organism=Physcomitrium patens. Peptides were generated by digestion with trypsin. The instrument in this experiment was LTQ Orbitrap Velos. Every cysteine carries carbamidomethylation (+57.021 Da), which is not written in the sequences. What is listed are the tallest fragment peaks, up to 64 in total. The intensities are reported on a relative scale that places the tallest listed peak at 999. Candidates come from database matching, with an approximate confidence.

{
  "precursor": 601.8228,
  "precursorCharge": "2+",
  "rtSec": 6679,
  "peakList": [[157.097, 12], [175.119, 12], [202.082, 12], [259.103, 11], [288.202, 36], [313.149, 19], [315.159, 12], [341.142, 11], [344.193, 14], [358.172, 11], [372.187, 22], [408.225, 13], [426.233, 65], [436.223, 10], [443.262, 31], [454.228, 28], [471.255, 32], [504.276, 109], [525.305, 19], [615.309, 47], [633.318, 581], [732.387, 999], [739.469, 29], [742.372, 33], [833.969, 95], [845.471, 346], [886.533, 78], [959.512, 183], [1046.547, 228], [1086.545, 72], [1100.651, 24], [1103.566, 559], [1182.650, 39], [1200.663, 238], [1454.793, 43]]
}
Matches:
* VGSNLVESEIR, probability 99%
PTMs: none
Precursor error: +0.6 ppm
Matched intensity: 82%
Bonds covered: 9 of 10
Peak assignments:
157.097	b2
175.119	y1
202.082	internal SN
259.103	internal GSN
288.202	y2
341.142	b4-NH3
358.172	b4
372.187	internal GSNL
443.262	a5
454.228	b5-NH3
471.255	b5
504.276	y4
615.309	y5-H2O
633.318	y5
732.387	y6
845.471	y7
959.512	y8
1046.547	y9
1086.545	y10-NH3
1103.566	y10